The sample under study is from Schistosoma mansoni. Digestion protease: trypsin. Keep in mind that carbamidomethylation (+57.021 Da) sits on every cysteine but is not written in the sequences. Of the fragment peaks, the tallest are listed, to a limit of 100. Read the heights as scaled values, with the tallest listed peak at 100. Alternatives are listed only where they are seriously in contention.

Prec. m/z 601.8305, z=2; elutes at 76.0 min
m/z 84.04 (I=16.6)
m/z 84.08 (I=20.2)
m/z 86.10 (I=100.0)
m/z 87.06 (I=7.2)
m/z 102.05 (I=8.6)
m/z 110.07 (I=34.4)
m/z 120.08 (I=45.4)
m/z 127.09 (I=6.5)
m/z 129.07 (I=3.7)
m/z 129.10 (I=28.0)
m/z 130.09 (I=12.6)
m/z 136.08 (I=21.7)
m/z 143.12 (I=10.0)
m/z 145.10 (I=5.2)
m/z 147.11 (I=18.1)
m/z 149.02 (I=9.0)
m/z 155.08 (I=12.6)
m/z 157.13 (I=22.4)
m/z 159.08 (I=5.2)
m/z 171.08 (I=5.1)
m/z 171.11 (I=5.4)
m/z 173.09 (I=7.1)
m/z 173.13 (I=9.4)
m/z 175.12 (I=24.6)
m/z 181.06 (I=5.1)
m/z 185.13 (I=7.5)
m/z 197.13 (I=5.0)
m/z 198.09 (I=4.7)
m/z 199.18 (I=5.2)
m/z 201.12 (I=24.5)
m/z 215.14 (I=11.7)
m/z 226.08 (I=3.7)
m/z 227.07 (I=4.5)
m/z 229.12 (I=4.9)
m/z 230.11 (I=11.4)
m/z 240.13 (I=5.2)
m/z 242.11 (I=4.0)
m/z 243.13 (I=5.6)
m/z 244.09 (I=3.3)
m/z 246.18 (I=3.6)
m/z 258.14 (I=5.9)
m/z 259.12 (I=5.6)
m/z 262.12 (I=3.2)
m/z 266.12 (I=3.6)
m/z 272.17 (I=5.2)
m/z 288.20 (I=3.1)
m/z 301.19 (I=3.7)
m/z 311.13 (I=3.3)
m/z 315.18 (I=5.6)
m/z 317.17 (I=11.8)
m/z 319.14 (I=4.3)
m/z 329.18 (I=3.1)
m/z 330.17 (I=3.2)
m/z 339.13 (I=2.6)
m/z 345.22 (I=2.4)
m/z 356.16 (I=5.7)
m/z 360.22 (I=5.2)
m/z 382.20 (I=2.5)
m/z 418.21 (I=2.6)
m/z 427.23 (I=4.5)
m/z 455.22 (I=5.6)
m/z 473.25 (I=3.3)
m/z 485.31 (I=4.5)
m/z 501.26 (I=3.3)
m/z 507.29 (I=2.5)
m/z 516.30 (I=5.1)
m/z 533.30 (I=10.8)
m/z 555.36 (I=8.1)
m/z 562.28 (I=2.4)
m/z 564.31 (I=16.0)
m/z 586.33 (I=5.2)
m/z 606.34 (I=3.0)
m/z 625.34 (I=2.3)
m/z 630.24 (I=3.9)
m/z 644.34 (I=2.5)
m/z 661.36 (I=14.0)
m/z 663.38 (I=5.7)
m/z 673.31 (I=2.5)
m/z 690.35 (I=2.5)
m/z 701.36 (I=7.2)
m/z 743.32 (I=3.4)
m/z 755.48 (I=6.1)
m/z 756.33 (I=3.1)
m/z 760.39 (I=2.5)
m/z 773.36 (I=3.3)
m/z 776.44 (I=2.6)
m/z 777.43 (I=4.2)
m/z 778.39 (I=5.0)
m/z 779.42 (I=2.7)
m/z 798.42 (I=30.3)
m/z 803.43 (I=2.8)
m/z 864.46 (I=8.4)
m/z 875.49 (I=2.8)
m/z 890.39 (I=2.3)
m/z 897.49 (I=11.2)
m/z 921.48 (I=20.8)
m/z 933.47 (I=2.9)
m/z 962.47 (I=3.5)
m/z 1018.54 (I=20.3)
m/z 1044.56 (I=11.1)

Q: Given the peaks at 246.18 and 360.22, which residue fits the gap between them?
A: Taking the difference yields 114.04, in agreement with asparagine (N), residue mass 114.04.

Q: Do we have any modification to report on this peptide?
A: No, none to report.

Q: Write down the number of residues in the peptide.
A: Its length is 12 residues.

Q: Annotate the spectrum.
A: {"147.11": "y1", "246.18": "y2", "360.22": "y3", "507.29": "y4", "564.31": "y5", "663.38": "y6", "777.43": "y7", "864.46": "y8", "921.48": "y9", "1018.54": "y10", "185.13": "b2", "129.10": "y1-H2O", "130.09": "y1-NH3", "760.39": "y7-NH3", "501.26": "y10-NH3^2+", "157.13": "a2", "242.11": "int PGS", "319.14": "int GFN", "356.16": "int PGSN", "418.21": "int NVGF", "455.22": "int PGSNV", "84.08": "imm. K-NH3", "86.10": "imm. L/I", "87.06": "imm. N", "120.08": "imm. F"}

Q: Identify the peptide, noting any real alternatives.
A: ALPGSNVGFNVK (confidence 99%)

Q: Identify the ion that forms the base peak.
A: The peak at m/z 86.10 belongs to imm. L/I, i.e. the immonium ion of leucine or isoleucine.

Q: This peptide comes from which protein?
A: Elongation factor 1-alpha (G4VAD2), residues 306 to 317.